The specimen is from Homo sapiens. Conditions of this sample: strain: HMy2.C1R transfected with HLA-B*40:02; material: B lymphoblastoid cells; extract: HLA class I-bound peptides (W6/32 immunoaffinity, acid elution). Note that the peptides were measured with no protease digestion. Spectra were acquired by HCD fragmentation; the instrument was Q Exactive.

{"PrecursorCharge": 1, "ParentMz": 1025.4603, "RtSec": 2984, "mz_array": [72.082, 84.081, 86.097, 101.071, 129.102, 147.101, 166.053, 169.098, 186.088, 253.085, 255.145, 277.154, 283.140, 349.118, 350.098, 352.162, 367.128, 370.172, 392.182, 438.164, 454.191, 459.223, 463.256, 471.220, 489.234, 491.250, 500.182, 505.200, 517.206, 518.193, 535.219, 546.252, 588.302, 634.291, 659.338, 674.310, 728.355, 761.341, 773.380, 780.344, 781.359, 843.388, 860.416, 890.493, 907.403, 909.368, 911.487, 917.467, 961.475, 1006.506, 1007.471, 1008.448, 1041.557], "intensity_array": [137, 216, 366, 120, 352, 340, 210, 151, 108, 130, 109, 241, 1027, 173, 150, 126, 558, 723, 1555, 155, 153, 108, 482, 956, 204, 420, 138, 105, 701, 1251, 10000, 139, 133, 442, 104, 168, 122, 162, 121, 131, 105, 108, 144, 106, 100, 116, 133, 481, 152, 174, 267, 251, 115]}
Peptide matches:
  LYDVPANSM[Oxidation] (99%)
Elemental formula: C44H68N10O16S
Share of listed intensity explained: 81%
Protein: Mitotic checkpoint protein BUB3 (BUB3, O43684)
Taxon: Homo sapiens
Residues whose order the peaks leave open: L1-Y2
Fragment ions: 535.219 -> y5+ | 392.182 -> b3+ | 518.193 -> y5-NH3+ | 283.140 -> int. PAN | 471.220 -> y5-CH4SO+ | 370.172 -> int. PANS | 517.206 -> y5-H2O+ | 367.128 -> y3+ | 463.256 -> a4+ | 634.291 -> y6+ | 491.250 -> b4+ | 86.097 -> Imm-L/I | 277.154 -> b2+ | 166.053 -> y1+ | 349.118 -> y3-H2O+ | 438.164 -> y4+ | 169.098 -> int. PA | 860.416 -> b8+ | 72.082 -> Imm-V | 588.302 -> b5+ | 253.085 -> y2+ | 773.380 -> b7+ | 186.088 -> int. AN | 843.388 -> b8-NH3+ | 659.338 -> b6+